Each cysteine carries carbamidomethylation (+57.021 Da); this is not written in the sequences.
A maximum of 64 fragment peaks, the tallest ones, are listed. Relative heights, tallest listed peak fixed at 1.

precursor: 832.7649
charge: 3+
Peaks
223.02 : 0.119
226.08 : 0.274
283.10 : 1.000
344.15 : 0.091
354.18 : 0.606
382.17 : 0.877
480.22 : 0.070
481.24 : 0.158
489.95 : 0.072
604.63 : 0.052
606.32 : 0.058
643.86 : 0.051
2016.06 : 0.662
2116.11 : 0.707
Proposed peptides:
1. AN(-17.03)GGVVEDVVAVVNRMEGAEEKLK [weak]
Measured neutral mass: 2495.273 Da
Peak labels: 2016.06 is y18 | 226.08 is b3 | 283.10 is b4 | 382.17 is b5 | 481.24 is b6 | 354.18 is a5 | 344.15 is int. VED

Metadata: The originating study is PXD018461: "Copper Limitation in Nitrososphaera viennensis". Taxonomy: Nitrososphaera viennensis EN76. Experimental condition: strain: EN76; material: cells; treatment: copper limitation (TETA chelator); time: 13 days; extract: TRIzol protein extract. The protease used was trypsin. Source instrument: Q Exactive Plus. These are deconvoluted peaks, so an ion of higher charge, the precursor included, can appear at its 1+ m/z.